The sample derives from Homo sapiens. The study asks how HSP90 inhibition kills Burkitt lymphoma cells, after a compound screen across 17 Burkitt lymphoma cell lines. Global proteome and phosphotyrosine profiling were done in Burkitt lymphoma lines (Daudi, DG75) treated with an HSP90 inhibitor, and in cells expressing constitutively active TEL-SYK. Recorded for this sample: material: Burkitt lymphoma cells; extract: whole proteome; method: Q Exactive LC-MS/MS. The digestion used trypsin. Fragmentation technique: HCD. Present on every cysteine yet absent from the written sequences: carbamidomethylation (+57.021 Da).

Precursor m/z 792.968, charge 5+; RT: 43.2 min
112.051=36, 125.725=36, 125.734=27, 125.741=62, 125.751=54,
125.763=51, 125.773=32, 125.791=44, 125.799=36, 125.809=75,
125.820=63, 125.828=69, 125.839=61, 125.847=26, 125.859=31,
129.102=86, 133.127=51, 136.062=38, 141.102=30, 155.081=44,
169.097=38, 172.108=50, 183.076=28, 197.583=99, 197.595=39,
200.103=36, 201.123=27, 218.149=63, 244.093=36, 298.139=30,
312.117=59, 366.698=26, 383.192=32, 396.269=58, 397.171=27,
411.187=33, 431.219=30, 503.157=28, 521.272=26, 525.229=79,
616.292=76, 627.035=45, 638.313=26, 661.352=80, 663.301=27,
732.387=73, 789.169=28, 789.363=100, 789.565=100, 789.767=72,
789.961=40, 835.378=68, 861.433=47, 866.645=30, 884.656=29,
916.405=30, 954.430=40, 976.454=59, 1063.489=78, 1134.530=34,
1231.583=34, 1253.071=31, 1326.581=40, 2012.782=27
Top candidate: QAEVANQETKEDLPAEN(+0.98)GETKTEESPASDEAGEKEAK
Probability correct: 55%
Other possibilities: QAEVANQETKEDLPAENGETKTEESPASDEAGEKEAK at M+1 - 15%; QAEVAN(+0.98)QETKEDLPAENGETKTEESPASDEAGEKEAK - 10%; QAEVANQ(+0.98)ETKEDLPAENGETKTEESPASDEAGEKEAK - 5%
Source protein: Non-histone chromosomal protein HMG-14 (HMGN1, P05114)
Residues: 62-98
Protein's organism: Homo sapiens
Precursor neutral mass: 3959.804 Da
Identified fragments for the leading candidate: {"y2": 218.15, "y6": 661.35, "y7": 732.39, "y7^2": 366.70, "y8": 861.43, "y8^2": 431.22, "y9": 976.45, "y10": 1063.49, "y11": 1134.53, "y12": 1231.58, "y12^2": 616.29, "y24^2": 1253.07, "b2": 200.10, "y1-18": 129.10, "y2-17": 201.12, "b2-17": 183.08, "b3-17": 312.12, "b4-17": 411.19, "b12-17": 1326.58, "b12-18^2": 663.30, "a2": 172.11, "precursor-18^5": 789.36, "precursor-17^5": 789.57, "int(PAE)": 298.14, "precursor-17^5 13C": 789.77, "precursor-17^5 13C2": 789.96}